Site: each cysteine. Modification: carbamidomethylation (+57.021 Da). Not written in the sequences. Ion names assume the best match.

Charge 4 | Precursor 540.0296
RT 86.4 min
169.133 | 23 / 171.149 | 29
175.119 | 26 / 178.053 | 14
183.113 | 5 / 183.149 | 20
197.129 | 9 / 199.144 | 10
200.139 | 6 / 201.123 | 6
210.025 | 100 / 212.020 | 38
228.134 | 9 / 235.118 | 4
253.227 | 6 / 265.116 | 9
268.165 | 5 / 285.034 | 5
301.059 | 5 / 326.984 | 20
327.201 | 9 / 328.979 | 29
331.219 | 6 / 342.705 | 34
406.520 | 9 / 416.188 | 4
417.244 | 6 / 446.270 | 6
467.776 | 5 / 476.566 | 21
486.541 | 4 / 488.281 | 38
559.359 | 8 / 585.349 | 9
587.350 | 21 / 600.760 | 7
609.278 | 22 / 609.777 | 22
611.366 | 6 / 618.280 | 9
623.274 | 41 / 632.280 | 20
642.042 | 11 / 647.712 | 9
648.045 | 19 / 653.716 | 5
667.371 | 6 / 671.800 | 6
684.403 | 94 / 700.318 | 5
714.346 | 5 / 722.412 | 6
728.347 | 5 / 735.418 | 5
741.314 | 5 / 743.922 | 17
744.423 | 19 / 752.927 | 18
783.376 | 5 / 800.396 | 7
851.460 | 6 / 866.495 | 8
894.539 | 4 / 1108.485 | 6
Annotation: 175.119 y1 +R, 417.244 y3 +LE, 488.281 y4 +A, 587.350 y5 +V, 684.403 y6 +P, 342.705 y6 2+, 894.539 y8 +PL, 632.280 b10 2+, 667.371 y6-NH3, 416.188 b7-H2O 2+, 1108.485 b9-H2O, 671.800 b11-H2O 2+, 728.347 b12-H2O 2+, 265.116 a2, 268.165 int(PVA)
ID: EYKYGAHNYHPLPVALER
Match confidence: 90%
Close rivals: nothing close
PTMs: none; Precursor mass error: +4.2 ppm; Backbone bonds with an ion: 6 of 17; Protein match: Ornithine aminotransferase, mitochondrial (OAT, P04181); Organism: Homo sapiens

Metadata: The study covers Homo sapiens and Mus musculus. The proteins had been digested by trypsin. Mass spectrometer used: Q Exactive.